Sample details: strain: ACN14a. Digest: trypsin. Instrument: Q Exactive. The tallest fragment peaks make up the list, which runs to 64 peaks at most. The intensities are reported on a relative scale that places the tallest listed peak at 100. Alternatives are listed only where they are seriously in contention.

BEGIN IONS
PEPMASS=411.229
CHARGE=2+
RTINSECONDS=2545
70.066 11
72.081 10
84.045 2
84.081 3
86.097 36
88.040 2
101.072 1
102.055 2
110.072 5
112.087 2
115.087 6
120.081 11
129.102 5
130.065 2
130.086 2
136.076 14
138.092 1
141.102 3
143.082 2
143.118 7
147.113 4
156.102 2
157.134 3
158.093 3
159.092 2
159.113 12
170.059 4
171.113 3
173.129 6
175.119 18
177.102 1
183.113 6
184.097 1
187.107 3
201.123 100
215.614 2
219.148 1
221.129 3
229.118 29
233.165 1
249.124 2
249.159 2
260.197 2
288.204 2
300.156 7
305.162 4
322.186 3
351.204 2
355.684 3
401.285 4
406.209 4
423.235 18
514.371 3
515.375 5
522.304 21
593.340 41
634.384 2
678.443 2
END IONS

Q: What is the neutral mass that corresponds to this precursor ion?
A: 820.443 Da, which is the difference m/z − 1.00728 multiplied by 2.

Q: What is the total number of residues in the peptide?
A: Residue count: 7.

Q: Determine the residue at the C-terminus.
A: R, arginine.

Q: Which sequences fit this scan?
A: DLAVTFR, confident, 99%

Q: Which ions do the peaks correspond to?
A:
201.123: a(2)
593.340: y(5)
86.097: imm. L/I
229.118: b(2)
522.304: y(4)
175.119: y(1)
423.235: y(3)
120.081: imm. F
72.081: imm. V
300.156: b(3)
143.118: int AV-CO
305.162: y(2)-NH3
406.209: y(3)-NH3
158.093: y(1)-NH3
221.129: int TF-CO
322.186: y(2)
171.113: int AV
88.040: a(1)
249.124: int TF
112.087: imm. R-NH3

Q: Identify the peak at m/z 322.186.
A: m/z: 322.186 | Ion: y(2) | Description: the last 2 residues (FR), charge 1+

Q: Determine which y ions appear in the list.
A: y1, y2, y3, y4 and y5.